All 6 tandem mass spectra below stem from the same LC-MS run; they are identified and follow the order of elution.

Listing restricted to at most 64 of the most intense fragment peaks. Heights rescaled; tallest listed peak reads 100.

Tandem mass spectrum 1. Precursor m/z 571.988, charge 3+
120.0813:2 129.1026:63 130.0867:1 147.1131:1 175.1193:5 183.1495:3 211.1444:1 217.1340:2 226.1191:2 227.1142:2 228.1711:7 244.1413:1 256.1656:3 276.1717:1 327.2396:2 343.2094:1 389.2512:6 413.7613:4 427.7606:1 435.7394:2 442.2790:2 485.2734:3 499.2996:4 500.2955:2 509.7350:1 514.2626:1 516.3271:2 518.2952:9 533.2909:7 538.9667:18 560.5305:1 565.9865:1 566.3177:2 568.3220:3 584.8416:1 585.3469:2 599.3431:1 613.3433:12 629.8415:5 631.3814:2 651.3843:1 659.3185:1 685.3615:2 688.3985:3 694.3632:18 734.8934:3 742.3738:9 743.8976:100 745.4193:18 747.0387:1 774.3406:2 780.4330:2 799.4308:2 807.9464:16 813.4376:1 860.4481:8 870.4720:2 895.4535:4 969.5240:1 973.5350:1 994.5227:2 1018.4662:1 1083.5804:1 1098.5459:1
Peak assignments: 175.1193 is y1 +R, 389.2512 is y3 +TL, 518.2952 is y4 +E, 631.3814 is y5 +L, 688.3985 is y6 +G, 745.4193 is y7 +G, 860.4481 is y8 +D, 973.5350 is y9 +I, 629.8415 is y11++ +RE, 694.3632 is y12++ +E, 743.8976 is y13++ +V, 807.9464 is y14++ +K, 538.9667 is y14+++, 228.1711 is b2 +VK, 327.2396 is b3 +V, 427.7606 is b7++, 485.2734 is b8++ +D, 1083.5804 is b10 +GG, 685.3615 is y12-H2O++, 734.8934 is y13-H2O++, 799.4308 is y14-NH3++, 211.1444 is b2-NH3, 533.2909 is b10-H2O++, 565.9865 is parent-H2O+++, 566.3177 is parent-NH3+++, 514.2626 is int. VERE
Proposed sequence: VKVEREIDGGLETLR (prob. 99%)
Modified residues: none

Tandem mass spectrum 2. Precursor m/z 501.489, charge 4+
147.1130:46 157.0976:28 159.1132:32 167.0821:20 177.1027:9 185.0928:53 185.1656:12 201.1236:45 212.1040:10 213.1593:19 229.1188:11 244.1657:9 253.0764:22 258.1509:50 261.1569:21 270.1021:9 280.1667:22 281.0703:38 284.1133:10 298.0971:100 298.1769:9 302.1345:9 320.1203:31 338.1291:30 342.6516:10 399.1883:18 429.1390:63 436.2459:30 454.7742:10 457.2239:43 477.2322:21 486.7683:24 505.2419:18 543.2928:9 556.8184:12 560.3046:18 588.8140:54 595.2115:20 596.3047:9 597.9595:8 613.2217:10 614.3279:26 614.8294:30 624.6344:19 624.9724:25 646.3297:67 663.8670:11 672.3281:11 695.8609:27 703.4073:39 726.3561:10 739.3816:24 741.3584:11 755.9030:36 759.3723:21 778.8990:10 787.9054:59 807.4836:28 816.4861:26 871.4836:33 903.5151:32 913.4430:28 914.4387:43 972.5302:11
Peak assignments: 147.1130 is y1 +K, 261.1569 is y2 +N, 505.2419 is y4 +PM[Oxidation], 871.4836 is y7 +PRL, 436.2459 is y7++, 972.5302 is y8 +T, 486.7683 is y8++, 560.3046 is y9++ +F, 588.8140 is y10++ +G, 646.3297 is y11++ +D, 695.8609 is y12++ +V, 739.3816 is y13++ +S, 787.9054 is y14++ +P, 624.6344 is y16+++ +C[Carbamidomethyl]H, 429.1390 is b3 +MC[Carbamidomethyl]H, 613.2217 is b5 +PS, 807.4836 is y7-CH4SO, 556.8184 is y10-CH4SO++, 614.3279 is y11-CH4SO++, 663.8670 is y12-CH4SO++, 755.9030 is y14-CH4SO++, 778.8990 is y14-H2O++, 595.2115 is b5-H2O, 302.1345 is int. SVD, 399.1883 is int. PSVD, 614.8294 is y11-CH4SO++ isotope, 624.9724 is y16+++ isotope
Proposed sequence: MC[Carbamidomethyl]HPSVDGFTPRLPM[Oxidation]NK (prob. 99%)
Modified residues: carbamidomethylation on C2 and oxidation on M15

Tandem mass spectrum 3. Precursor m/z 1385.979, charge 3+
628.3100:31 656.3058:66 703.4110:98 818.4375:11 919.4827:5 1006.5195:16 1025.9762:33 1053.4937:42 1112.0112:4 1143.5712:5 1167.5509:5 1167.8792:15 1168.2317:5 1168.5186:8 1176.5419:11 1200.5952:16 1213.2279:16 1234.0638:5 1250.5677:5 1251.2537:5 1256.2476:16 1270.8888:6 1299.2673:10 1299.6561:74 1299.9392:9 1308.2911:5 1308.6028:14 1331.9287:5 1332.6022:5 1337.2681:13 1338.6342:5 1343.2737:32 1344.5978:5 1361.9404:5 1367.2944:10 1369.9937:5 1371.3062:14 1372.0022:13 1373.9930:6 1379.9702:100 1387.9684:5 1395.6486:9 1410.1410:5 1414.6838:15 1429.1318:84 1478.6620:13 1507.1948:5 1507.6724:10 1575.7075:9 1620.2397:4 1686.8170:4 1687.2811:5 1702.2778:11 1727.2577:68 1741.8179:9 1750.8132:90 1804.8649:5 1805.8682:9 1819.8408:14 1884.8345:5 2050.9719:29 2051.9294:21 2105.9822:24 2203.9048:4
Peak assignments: 703.4110 is y6, 818.4375 is y7 +D, 919.4827 is y8 +T, 1006.5195 is y9 +S, 1143.5712 is y10 +H, 1200.5952 is y11 +G, 1299.6561 is y12 +V, 1414.6838 is y13 +D, 1804.8649 is y16 +NFE, 2105.9822 is y19 +ATE, 1053.4937 is y19++, 1410.1410 is y26++, 1702.2778 is y32++, 1256.2476 is y35+++ +EHP, 656.3058 is b5, 1750.8132 is b15, 2050.9719 is b19, 1025.9762 is b19++, 1112.0112 is b21++ +AT, 1176.5419 is b22++ +E, 1429.1318 is b26++, 1478.6620 is b27++ +V, 1507.1948 is b28++ +G, 1575.7075 is b29++ +H, 1727.2577 is b32++ +STD, 1741.8179 is y33-H2O++, 1167.5509 is b22-H2O++, 628.3100 is a5, 1379.9702 is parent-H2O+++, 1805.8682 is y16 isotope
Proposed sequence: FLEEHPGGEEVLREQAGGDATENFEDVGHSTDARELSK (prob. 90%)
Modified residues: none

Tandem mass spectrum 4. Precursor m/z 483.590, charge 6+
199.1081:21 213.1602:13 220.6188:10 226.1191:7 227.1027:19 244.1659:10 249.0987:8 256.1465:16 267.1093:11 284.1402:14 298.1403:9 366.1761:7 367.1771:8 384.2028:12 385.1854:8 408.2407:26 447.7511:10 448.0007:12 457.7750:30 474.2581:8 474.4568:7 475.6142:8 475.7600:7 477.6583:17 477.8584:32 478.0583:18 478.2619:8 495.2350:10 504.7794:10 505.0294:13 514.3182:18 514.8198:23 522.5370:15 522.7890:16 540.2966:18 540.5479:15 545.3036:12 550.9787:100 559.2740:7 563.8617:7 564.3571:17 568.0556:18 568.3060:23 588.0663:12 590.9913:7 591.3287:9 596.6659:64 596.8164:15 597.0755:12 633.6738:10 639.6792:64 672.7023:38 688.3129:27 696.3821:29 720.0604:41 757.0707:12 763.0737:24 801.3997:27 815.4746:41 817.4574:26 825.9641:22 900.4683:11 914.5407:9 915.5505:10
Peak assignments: 475.6142 is y11+++, 825.9641 is y13++ +PE, 550.9787 is y13+++, 596.6659 is y14+++ +H, 639.6792 is y15+++ +E, 672.7023 is y16+++ +V, 696.3821 is y17+++ +A, 720.0604 is y18+++ +A, 763.0737 is y19+++ +E, 226.1191 is b3 +AGP, 817.4574 is y13-NH3++, 495.2350 is b5-H2O, 298.1403 is int. PEA, 366.1761 is int. VEH, 367.1771 is int. PWT-H2O, 385.1854 is int. PWT
Proposed sequence: AGPWTPEAAVEHPEAVRQLHREFLR (prob. 90%)
Modified residues: none
Likely interfering peptide: KSDIDEIVLVGGSTRIPK/4 at m/z 482.53, with 244.1659 is y2, 559.2740 is b5, 688.3129 is b6, 801.3997 is b7, 815.4746 is y8, 900.4683 is b8, 914.5407 is y9

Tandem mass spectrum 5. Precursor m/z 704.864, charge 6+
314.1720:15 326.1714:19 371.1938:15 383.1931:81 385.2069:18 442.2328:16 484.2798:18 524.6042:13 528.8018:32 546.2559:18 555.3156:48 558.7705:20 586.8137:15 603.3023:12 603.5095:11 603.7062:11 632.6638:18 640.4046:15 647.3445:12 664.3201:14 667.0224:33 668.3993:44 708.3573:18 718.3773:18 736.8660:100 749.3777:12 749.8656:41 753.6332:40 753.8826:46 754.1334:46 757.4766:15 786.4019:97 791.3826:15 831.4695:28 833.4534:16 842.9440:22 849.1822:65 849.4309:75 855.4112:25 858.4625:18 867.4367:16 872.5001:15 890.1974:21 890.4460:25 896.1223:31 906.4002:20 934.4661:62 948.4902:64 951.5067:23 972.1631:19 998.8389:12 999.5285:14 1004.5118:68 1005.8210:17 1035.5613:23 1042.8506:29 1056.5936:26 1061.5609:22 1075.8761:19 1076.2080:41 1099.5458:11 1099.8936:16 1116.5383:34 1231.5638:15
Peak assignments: 757.4766 is y7, 872.5001 is y8 +D, 1035.5613 is y9 +Y, 586.8137 is y10++ +H, 708.3573 is y12++ +NE, 736.8660 is y13++ +G, 786.4019 is y14++ +V, 524.6042 is y14+++, 842.9440 is y15++ +I, 948.4902 is y17++ +PN, 632.6638 is y17+++, 896.1223 is y24+++, 934.4661 is y25+++ +D, 972.1631 is y26+++ +L, 1004.5118 is y27+++ +P, 1042.8506 is y28+++ +D, 1075.8761 is y29+++ +V, 1099.5458 is y30+++ +A, 385.2069 is b4, 555.3156 is b6 +LG, 668.3993 is b7 +I, 831.4695 is b8 +Y, 640.4046 is a7, 314.1720 is int. IAE, 326.1714 is int. DPL, 371.1938 is int. AELG, 383.1931 is int. PAVD, 1076.2080 is y29+++ isotope
Proposed sequence: AIAELGIYPAVDPLDSTSRIMDPNIVGNEHYDVARGVQK (prob. 98%)
Modified residues: none

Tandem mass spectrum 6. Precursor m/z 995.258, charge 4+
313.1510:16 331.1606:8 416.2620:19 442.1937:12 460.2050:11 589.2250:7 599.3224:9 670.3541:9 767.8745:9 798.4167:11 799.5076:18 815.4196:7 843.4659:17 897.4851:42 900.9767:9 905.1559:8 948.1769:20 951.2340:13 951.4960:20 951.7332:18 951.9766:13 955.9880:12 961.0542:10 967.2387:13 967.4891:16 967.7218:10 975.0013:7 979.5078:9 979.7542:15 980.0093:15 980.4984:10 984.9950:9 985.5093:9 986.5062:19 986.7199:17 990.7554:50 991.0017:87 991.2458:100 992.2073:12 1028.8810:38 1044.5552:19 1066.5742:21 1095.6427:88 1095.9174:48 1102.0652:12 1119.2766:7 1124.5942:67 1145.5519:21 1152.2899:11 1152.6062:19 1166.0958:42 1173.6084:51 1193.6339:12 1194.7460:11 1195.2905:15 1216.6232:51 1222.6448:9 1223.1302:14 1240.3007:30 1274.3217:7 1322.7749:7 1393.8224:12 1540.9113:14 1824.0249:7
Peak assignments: 416.2620 is y4, 843.4659 is y16++, 900.9767 is y17++ +D, 1044.5552 is y20++ +TSV, 1102.0652 is y21++ +D, 1166.0958 is y23++ +GA, 1222.6448 is y24++ +L, 815.4196 is y24+++, 905.1559 is y26+++ +RI, 948.1769 is y27+++ +E, 1028.8810 is y29+++ +LE, 1066.5742 is y30+++ +I, 1124.5942 is y32+++ +SS, 1173.6084 is y33+++ +M[Oxidation], 1216.6232 is y34+++ +E, 1240.3007 is y35+++ +A, 331.1606 is b4, 460.2050 is b5 +E, 767.8745 is b14++, 985.5093 is y19-NH3++, 313.1510 is b4-H2O, 442.1937 is b5-H2O, 589.2250 is b6-H2O, 990.7554 is parent-H2O++++, 991.0017 is parent-NH3++++, 991.2458 is parent-NH3++++ isotope
Proposed sequence: TGTAEM[Oxidation]SSILEERILGADTSVDLEETGRVLSIGDGIAR (prob. 90%)
Modified residues: oxidation on M6

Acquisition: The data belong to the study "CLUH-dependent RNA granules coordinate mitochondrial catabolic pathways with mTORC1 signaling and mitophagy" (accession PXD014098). The sample was prepared from Mus musculus. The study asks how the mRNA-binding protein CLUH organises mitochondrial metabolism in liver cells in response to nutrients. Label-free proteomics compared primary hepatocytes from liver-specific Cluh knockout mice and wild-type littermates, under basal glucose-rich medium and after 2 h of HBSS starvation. The sample: material: primary hepatocytes; genotype: liver-specific Cluh knockout. Digestion protease: trypsin. Mass spectrometer: Q Exactive. Fragmentation method: HCD.